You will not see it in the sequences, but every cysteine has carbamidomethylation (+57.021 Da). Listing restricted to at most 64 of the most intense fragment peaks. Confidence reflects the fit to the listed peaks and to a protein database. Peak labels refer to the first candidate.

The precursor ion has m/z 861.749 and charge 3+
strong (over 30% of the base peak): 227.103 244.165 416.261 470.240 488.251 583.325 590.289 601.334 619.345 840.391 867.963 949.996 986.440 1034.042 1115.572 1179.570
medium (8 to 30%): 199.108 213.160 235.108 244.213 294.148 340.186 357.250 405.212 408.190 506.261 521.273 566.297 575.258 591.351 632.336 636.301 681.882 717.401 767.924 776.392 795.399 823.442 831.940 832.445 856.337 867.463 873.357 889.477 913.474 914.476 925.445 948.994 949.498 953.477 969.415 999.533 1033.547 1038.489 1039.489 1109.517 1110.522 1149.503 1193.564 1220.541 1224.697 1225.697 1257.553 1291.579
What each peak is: {"y_2": 294.148, "internal LPE": 340.186, "y_3": 408.190, "y_4": 521.273, "y_10^2": 590.289, "y_5": 636.301, "y_7-CH4SO": 776.392, "y_7": 840.391, "b_8-NH3": 856.337, "b_8": 873.357, "y_8-CH4SO": 889.477, "y_8": 953.477, "b_9-NH3": 969.415, "b_9": 986.440, "y_10-CH4SO": 1115.572, "b_10": 1149.503, "y_10": 1179.570, "b_11": 1220.541, "b_12": 1291.579}
Ranked matches:
- SGNLDEQEIYAALPELGFDLNM(+15.99)K: 0.99
Modifications: oxidation on M22
Calculated monoisotopic mass: 2582.2210 Da
Intensity explained: 34%
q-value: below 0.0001
Source protein: Grainin 1 (EHI_167300, C4MAF9)
Location: 126-148
Another precursor seems to contribute: RAIADTGLDVLVHATEAYVSVM(+15.99)ANEYTDGLAR, 4+, precursor 860.18. Ions: y_4 416.261, y_6 632.336, y_7 795.399, b_9 913.474, y_9 1038.489, y_10 1109.517, b_12 1224.697

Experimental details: Species sampled: Entamoeba histolytica HM-1:IMSS. Digestion: trypsin. Spectrometer: Orbitrap Fusion Lumos.